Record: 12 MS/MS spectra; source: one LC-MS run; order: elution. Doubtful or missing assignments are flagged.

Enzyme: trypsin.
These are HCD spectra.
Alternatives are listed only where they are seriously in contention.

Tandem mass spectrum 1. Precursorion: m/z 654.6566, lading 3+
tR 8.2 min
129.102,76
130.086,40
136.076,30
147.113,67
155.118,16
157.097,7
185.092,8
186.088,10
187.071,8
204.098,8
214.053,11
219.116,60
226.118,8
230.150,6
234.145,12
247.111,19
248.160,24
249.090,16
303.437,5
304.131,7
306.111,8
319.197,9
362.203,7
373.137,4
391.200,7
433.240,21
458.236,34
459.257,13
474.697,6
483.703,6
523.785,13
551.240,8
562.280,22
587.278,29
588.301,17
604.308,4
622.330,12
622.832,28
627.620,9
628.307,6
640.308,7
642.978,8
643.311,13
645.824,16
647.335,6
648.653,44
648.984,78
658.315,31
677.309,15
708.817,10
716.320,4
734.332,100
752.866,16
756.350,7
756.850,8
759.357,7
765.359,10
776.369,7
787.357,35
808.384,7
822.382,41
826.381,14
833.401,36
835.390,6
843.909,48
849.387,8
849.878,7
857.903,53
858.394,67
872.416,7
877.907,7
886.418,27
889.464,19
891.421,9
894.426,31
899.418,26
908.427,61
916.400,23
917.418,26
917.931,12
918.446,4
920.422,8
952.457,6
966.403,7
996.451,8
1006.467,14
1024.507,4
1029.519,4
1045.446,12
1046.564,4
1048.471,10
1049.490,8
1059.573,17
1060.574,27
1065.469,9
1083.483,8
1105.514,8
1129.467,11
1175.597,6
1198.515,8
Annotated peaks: none
Match: not identified

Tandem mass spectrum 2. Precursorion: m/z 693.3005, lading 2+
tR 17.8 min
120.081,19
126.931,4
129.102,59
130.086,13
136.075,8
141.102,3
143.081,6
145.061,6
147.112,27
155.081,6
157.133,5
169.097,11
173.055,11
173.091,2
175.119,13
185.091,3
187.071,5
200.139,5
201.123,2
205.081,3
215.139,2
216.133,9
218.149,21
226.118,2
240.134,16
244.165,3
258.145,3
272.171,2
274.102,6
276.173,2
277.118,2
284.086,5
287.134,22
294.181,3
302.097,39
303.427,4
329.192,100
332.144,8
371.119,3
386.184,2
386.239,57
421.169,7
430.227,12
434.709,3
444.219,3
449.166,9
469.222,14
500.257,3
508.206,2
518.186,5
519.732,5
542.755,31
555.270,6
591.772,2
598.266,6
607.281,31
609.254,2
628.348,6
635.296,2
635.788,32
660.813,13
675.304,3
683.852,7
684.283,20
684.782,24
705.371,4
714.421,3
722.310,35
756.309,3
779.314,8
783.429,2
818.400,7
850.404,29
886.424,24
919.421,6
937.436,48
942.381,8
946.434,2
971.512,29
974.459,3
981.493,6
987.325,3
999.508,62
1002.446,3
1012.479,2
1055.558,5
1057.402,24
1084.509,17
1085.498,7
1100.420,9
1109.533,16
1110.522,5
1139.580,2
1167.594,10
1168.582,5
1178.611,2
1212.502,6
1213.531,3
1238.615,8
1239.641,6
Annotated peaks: {"y1 +R": 175.119, "y2 +P": 272.171, "y3 +G": 329.192, "y4 +D": 444.219, "y5 +Y": 607.281, "y6 +D": 722.310, "y7 +K": 850.404, "y8 +S": 937.436, "y8(2+)": 469.222, "b2 +N[Deamidated]G": 173.055, "b3 +E": 302.097, "y8-H2O": 919.421, "b3-H2O": 284.086, "a2": 145.061, "a3": 274.102, "prec-H2O(2+)": 684.283, "imm. Y": 136.075, "prec-H2O(2+)+i": 684.782}
Match: N[Deamidated]GEM[Oxidation]SKDYDGPR 0.90

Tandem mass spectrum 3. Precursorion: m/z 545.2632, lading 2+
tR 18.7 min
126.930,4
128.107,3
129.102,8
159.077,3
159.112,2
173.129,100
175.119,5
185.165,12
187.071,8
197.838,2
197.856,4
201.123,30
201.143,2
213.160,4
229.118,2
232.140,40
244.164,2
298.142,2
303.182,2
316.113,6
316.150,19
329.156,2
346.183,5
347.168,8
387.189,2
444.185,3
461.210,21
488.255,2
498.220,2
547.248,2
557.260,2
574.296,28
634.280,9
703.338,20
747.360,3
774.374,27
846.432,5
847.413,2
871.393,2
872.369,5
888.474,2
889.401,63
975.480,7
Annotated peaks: {"y1 +R": 175.119, "y2 +G": 232.140, "y3 +N[Deamidated]": 347.168, "y4 +N": 461.210, "y5 +I": 574.296, "y6 +E": 703.338, "y7 +A": 774.374, "y8 +D": 889.401, "b2 +SL": 201.123, "b3 +D": 316.150, "b4 +A": 387.189, "y3-H2O": 329.156, "y4-NH3": 444.185, "y8-H2O": 871.393, "y8-NH3": 872.369, "b3-H2O": 298.142, "b5-H2O": 498.220, "a2": 173.129, "DA-CO internal": 159.077, "DA internal": 187.071, "LD internal": 229.118, "DAE internal": 316.113}
Match: SLDAEINN[Deamidated]GR 0.95

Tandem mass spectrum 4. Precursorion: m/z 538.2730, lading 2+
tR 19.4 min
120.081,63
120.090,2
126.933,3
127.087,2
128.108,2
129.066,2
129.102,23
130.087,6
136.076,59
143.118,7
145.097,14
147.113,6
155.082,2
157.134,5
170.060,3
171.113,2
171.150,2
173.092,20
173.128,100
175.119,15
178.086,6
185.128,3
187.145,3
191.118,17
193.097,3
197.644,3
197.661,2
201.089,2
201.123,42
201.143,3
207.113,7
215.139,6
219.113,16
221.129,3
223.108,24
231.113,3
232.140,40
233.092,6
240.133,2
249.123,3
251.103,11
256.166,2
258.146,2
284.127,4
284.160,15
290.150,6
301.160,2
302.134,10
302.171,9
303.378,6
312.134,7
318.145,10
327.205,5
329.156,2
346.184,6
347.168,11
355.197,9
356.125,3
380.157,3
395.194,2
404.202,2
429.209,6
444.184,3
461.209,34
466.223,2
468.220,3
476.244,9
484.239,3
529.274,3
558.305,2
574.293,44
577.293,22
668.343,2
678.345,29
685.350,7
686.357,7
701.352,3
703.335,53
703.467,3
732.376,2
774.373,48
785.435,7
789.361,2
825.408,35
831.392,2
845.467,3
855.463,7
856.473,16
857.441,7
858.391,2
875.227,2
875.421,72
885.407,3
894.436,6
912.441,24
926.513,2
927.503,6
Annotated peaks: {"y1 +R": 175.119, "y2 +G": 232.140, "y3 +N[Deamidated]": 347.168, "y4 +N": 461.209, "y5 +I": 574.293, "y6 +E": 703.335, "y7 +A": 774.373, "y8 +T": 875.421, "b2 +SL": 201.123, "b3 +T": 302.171, "y3-H2O": 329.156, "y4-NH3": 444.184, "y8-NH3": 858.391, "y8-H2O(2+)": 429.209, "b3-H2O": 284.160, "b4-H2O": 355.197, "b5-H2O": 484.239, "a2": 173.128, "TA-CO internal": 145.097, "TA-H2O internal": 155.082, "TA internal": 173.092, "LT-CO internal": 187.145, "AE internal": 201.089, "LT internal": 215.139, "TAE internal": 302.134}
Match: SLTAEINN[Deamidated]GR 0.85; or SLTAEIN[Deamidated]NGR 0.10
The doubt is over which residue is modified.

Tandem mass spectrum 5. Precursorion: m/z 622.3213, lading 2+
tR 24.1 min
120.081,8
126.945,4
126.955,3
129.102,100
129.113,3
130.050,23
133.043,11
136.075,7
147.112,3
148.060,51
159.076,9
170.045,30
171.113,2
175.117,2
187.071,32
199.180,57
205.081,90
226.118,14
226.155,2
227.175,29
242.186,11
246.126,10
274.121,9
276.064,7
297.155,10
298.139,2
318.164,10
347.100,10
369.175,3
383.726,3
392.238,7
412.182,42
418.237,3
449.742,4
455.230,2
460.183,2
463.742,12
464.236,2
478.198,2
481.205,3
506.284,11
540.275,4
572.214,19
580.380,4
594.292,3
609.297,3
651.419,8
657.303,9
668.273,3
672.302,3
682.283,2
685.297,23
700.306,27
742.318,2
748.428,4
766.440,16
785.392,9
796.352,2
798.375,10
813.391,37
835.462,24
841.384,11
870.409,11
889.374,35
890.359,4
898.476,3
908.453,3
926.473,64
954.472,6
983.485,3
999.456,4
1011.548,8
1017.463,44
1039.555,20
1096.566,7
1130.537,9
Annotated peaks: {"y1 +E": 148.060, "y2 +G": 205.081, "y3 +I": 318.164, "y4 +C[Carbamidomethyl]": 478.198, "y8": 889.374, "y9 +K": 1017.463, "y10 +L": 1130.537, "b2 +IL": 227.175, "b5 +KPQ": 580.380, "b6 +A": 651.419, "b7 +D": 766.440, "b7(2+)": 383.726, "b8 +C[Carbamidomethyl]": 926.473, "b8(2+)": 463.742, "b9 +I": 1039.555, "b10 +G": 1096.566, "y1-H2O": 130.050, "y2-H2O": 187.071, "y4-H2O": 460.183, "y9-H2O": 999.456, "b7-H2O": 748.428, "b8-H2O": 908.453, "b8-NH3(2+)": 455.230, "b10-NH3(2+)": 540.275, "a2": 199.180, "a8": 898.476, "IG internal": 171.113, "PQ internal": 226.118, "KP internal": 226.155, "LK internal": 242.186, "C[Carbamidomethyl]I-CO internal": 246.126, "C[Carbamidomethyl]I internal": 274.121, "DC[Carbamidomethyl] internal": 276.064, "PQA internal": 297.155, "ADC[Carbamidomethyl] internal": 347.100, "PQAD internal": 412.182, "PQADC[Carbamidomethyl] internal": 572.214, "PQADC[Carbamidomethyl]I internal": 685.297, "imm. C(cam)": 133.043}
Match: ILKPQADC[Carbamidomethyl]IGE 0.99

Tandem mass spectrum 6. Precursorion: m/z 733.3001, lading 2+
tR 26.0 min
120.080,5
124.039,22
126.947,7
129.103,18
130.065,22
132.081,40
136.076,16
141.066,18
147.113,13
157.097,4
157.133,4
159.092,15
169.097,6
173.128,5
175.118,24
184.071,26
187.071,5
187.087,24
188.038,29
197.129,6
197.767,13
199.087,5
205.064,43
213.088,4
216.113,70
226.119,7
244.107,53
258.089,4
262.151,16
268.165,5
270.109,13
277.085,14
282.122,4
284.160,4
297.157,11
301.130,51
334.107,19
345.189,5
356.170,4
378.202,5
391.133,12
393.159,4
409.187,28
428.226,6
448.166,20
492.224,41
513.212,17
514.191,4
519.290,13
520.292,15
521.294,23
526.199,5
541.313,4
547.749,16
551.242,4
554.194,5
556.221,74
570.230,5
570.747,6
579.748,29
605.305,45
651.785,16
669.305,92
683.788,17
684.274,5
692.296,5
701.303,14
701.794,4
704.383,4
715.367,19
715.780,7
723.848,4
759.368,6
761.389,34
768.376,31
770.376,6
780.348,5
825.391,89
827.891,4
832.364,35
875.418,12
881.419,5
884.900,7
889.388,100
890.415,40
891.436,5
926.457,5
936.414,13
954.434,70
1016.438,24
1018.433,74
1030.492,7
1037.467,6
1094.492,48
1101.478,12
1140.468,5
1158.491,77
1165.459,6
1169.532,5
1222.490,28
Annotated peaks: {"y1 +R": 175.118, "y2 +S": 262.151, "y4 +MM[Dioxidation]": 556.221, "y5 +I": 669.305, "y6 +Y": 832.364, "y7 +G": 889.388, "y8 +E": 1018.433, "y9 +M[Oxidation]": 1165.459, "y10 +G": 1222.490, "b2 +GW": 244.107, "b3 +G": 301.130, "b4 +M[Oxidation]": 448.166, "y10-CH4SO": 1158.491, "b5-CH4SO": 513.212, "b6-CH4SO": 570.230, "a2": 216.113, "prec-CH4SO(2+)": 701.303, "GM[Oxidation]E internal": 334.107, "imm. Y": 136.076, "imm. W": 159.092}
Match: GWGM[Oxidation]EGYIMM[Dioxidation]SR 0.60; or GWGM[Oxidation]EGYIM[Dioxidation]MSR 0.25
The doubt is over which residue is modified.

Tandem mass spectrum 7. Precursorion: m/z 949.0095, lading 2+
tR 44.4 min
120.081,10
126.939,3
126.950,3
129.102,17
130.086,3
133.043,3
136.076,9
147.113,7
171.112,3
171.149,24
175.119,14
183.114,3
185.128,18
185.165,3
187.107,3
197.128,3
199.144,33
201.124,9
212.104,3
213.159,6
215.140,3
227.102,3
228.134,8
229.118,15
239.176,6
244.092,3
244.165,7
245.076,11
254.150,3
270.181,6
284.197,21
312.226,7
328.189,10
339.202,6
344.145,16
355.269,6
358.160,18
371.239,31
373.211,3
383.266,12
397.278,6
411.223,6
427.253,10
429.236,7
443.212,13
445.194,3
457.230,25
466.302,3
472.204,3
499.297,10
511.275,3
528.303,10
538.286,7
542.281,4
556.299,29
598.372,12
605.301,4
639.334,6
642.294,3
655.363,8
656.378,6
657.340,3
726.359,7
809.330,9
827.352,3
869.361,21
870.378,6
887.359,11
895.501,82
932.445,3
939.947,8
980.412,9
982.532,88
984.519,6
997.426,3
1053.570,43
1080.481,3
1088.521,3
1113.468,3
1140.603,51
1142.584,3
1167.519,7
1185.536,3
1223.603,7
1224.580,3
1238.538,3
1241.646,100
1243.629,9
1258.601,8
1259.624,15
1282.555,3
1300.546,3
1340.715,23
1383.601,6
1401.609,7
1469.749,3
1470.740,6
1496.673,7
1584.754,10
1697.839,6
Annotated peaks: {"y1 +R": 175.119, "y3 +PV": 371.239, "y4 +Q": 499.297, "y5 +V": 598.372, "y8 +PAE": 895.501, "y9 +S": 982.532, "y10 +A": 1053.570, "y11 +S": 1140.603, "y12 +T": 1241.646, "y13 +V": 1340.715, "y14 +E": 1469.749, "b2 +VV": 199.144, "b3 +L": 312.226, "b4 +D": 427.253, "b5 +E": 556.299, "b6 +V": 655.363, "b5-H2O": 538.286, "a2": 171.149, "a5": 528.303, "VT-H2O internal": 183.114, "VL-CO internal": 185.165, "PV internal": 197.128, "VT internal": 201.124, "VL internal": 213.159, "VQ internal": 228.134, "LD internal": 229.118, "DE internal": 245.076, "VLD internal": 328.189, "DEV internal": 344.145, "LDE internal": 358.160, "DEVT internal": 445.194, "VLDE internal": 457.230, "y14+i": 1470.740}
Match: VVLDEVTSASPAEVQPVR as its M+1 isotope 0.99

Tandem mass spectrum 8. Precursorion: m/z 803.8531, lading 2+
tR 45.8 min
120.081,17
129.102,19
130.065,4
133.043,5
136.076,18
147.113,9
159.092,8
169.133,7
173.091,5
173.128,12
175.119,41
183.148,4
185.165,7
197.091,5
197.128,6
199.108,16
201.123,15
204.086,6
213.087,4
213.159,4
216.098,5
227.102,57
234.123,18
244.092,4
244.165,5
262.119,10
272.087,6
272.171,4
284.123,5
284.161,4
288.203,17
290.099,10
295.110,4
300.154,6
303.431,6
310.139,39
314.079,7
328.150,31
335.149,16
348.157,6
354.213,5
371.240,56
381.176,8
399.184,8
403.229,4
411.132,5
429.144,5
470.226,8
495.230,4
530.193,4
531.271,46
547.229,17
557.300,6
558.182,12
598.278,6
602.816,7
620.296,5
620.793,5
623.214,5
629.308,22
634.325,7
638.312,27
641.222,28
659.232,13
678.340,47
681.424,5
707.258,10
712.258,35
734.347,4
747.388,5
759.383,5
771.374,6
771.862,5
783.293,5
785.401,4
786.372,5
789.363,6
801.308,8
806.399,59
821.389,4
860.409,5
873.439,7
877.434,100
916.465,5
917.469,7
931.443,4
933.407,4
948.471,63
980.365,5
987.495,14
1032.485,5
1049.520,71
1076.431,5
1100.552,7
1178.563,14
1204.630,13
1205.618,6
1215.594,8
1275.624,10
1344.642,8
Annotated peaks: {"y1 +R": 175.119, "y3 +PV": 371.240, "y4 +C[Carbamidomethyl]": 531.271, "y5 +F": 678.340, "y6 +Q": 806.399, "y7 +A": 877.434, "y8 +A": 948.471, "y9 +T": 1049.520, "y10 +E": 1178.563, "y11 +P": 1275.624, "y11(2+)": 638.312, "b4": 429.144, "b5 +E": 558.182, "b6 +T": 659.232, "b8 +AA": 801.308, "b10 +QF": 1076.431, "y3-NH3": 354.213, "y7-NH3": 860.409, "y8-NH3": 931.443, "y9-NH3": 1032.485, "y11-H2O(2+)": 629.308, "y12-H2O": 1344.642, "b3-H2O": 314.079, "b4-H2O": 411.132, "b6-H2O": 641.222, "b7-H2O": 712.258, "b8-H2O": 783.293, "a5": 530.193, "PV-CO internal": 169.133, "TA internal": 173.091, "PV internal": 197.128, "PE-CO internal": 199.108, "PE internal": 227.102, "PET-H2O internal": 310.139, "PET internal": 328.150, "PETAA internal": 470.226, "imm. F": 120.081, "imm. C(cam)": 133.043}
Match: C[Pyro-carbamidomethyl]TSPETAAQFC[Carbamidomethyl]PVR 0.70; or something else 0.30

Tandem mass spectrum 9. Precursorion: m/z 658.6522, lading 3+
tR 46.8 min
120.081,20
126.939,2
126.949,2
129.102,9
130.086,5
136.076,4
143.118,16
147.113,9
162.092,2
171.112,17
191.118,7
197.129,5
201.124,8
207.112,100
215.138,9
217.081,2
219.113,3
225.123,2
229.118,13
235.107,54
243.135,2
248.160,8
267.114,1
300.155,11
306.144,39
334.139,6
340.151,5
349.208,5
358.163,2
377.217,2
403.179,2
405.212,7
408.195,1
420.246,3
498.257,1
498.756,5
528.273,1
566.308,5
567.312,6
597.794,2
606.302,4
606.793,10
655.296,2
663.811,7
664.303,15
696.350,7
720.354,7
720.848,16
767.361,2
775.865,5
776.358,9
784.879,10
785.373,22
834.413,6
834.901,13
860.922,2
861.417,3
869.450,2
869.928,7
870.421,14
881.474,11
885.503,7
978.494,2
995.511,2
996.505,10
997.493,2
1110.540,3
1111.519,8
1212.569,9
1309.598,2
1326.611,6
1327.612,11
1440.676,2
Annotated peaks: {"y1 +K": 147.113, "y2 +T": 248.160, "y3 +T": 349.208, "y4 +A": 420.246, "y5 +F": 567.312, "y6 +E": 696.350, "y8 +GK": 881.474, "y9 +N[Deamidated]": 996.505, "y9(2+)": 498.756, "y10 +D": 1111.519, "y11 +T": 1212.569, "y11(2+)": 606.793, "y12 +D": 1327.612, "y12(2+)": 664.303, "y13 +I": 1440.676, "y13(2+)": 720.848, "y14(2+) +E": 785.373, "y15(2+) +V": 834.901, "y16(2+) +A": 870.421, "b2 +SF": 235.107, "b3 +A": 306.144, "b4 +V": 405.212, "y1-H2O": 129.102, "y1-NH3": 130.086, "y9-H2O": 978.494, "y11-H2O(2+)": 597.794, "y12-H2O": 1309.598, "y12-H2O(2+)": 655.296, "y14-H2O(2+)": 776.358, "y16-H2O(2+)": 861.417, "a2": 207.112, "a4": 377.217, "AV-CO internal": 143.118, "AV internal": 171.112, "FA-CO internal": 191.118, "VE-CO internal": 201.124, "EI-CO internal": 215.138, "DT internal": 217.081, "FA internal": 219.113, "EI-H2O internal": 225.123, "VE internal": 229.118, "EI internal": 243.135, "AVE internal": 300.155, "EID-H2O internal": 340.151, "EID internal": 358.163, "imm. F": 120.081}
Match: SFAVEIDTDN[Deamidated]GKEFATTK 0.95

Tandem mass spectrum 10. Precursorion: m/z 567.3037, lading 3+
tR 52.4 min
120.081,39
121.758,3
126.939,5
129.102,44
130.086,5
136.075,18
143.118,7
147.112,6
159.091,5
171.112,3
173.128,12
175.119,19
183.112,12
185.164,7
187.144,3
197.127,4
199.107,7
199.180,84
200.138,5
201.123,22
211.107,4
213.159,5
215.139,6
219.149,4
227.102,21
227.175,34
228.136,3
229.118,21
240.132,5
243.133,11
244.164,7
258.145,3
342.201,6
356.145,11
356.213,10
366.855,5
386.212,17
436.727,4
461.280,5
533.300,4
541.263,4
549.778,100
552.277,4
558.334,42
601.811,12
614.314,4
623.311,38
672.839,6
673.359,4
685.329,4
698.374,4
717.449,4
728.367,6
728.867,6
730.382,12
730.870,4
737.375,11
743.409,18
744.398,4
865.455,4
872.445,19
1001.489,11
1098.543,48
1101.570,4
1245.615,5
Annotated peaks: {"y1 +R": 175.119, "y4 +GTK": 461.280, "y5 +P": 558.334, "y7 +GQ": 743.409, "y8 +E": 872.445, "y8(2+)": 436.727, "y9 +E": 1001.489, "y10 +P": 1098.543, "y10(2+)": 549.778, "y11 +F": 1245.615, "y11(2+)": 623.311, "y12(2+) +V": 672.839, "y13(2+) +E": 737.375, "b2 +LL": 227.175, "b3 +E": 356.213, "y10-NH3(2+)": 541.263, "y11-H2O(2+)": 614.314, "y13-H2O(2+)": 728.367, "y13-NH3(2+)": 728.867, "a2": 199.180, "PE-CO internal": 199.107, "EV-CO internal": 201.123, "EV-H2O internal": 211.107, "LE-CO internal": 215.139, "PE internal": 227.102, "EV internal": 229.118, "LE internal": 243.133, "LEV internal": 342.201, "PEE internal": 356.145, "imm. F": 120.081}
Match: LLEVFPEEGQPGTKR 0.99

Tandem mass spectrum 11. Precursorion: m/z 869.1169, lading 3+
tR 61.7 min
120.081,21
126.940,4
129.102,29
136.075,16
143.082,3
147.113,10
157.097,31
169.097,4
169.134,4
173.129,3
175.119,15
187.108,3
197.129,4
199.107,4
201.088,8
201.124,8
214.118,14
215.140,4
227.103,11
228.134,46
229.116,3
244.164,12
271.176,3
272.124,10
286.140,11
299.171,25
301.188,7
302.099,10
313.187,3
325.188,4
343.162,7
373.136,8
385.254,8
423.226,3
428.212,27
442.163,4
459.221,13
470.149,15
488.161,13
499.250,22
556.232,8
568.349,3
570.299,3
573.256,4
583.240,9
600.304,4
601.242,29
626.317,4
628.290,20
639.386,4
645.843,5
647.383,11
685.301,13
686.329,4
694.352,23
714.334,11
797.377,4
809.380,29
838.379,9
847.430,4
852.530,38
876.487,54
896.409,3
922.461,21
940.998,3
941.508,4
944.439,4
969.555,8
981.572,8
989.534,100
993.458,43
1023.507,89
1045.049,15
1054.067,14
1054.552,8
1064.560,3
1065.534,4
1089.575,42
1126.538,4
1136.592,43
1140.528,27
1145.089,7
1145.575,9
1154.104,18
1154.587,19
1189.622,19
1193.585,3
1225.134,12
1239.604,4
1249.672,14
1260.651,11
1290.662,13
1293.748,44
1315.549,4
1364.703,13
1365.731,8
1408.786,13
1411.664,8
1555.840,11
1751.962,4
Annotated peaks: none
Match: none found

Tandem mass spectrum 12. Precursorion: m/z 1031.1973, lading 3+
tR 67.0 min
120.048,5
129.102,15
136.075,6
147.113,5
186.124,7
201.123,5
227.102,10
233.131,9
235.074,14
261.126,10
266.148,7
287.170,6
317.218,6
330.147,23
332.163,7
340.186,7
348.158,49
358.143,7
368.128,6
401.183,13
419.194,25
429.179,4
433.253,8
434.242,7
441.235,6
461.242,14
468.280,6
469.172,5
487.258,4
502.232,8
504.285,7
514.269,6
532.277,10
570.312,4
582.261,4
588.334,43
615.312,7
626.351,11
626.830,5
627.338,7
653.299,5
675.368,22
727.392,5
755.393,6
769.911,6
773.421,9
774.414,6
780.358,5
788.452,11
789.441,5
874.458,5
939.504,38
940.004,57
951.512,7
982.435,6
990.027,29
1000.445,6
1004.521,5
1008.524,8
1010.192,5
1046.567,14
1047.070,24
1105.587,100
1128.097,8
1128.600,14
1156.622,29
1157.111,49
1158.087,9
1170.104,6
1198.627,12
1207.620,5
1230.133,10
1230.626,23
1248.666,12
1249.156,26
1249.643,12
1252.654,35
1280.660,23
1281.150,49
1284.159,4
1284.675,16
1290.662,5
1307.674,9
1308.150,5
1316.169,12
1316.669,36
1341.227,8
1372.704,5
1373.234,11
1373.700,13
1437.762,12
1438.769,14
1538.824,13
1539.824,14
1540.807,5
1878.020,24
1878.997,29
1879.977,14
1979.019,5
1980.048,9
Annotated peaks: {"y15": 1878.997, "y15(2+)": 940.004, "y16(2+) +E": 1004.521, "y22(2+)": 1281.150, "b7": 615.312, "b10 +ARP": 939.504, "b15": 1437.762, "b10-H2O(2+)": 461.242, "b12-H2O(2+)": 532.277, "b15+i": 1438.769}
Match: ATGAQVSARPAAEQVFTMERLREITAER as its M+3 isotope 0.35; or ATGAQ[Deamidated]VSARPAAEQVFTMERLREITAER as its M+2 isotope 0.05; or something else 0.60
The extra dalton could be deamidation or an isotope peak.